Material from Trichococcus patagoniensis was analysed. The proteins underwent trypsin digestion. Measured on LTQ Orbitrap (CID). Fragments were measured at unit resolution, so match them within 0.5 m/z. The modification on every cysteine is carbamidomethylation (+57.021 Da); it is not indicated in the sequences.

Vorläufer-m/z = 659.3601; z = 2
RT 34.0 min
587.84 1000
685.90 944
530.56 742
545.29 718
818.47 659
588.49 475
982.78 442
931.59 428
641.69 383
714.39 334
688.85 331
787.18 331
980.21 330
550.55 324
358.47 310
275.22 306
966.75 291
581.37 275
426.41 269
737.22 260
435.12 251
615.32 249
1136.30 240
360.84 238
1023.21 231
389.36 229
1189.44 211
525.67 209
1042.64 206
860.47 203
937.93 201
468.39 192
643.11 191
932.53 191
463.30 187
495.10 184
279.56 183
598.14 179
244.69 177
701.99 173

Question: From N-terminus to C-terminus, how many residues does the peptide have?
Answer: Residues: 12.

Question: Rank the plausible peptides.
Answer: AADEIADMLIKK, secure, 99%

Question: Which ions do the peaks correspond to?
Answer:
275.22  y2
588.49  y10++
818.47  y7
931.59  y8
932.53  y8 isotope
1042.64  y9-H2O

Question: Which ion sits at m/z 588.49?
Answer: The peak at m/z 588.49 belongs to y10++, i.e. the last 10 residues (DEIADMLIKK), charge 2+.

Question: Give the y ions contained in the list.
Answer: y2, y7, y8 and y10.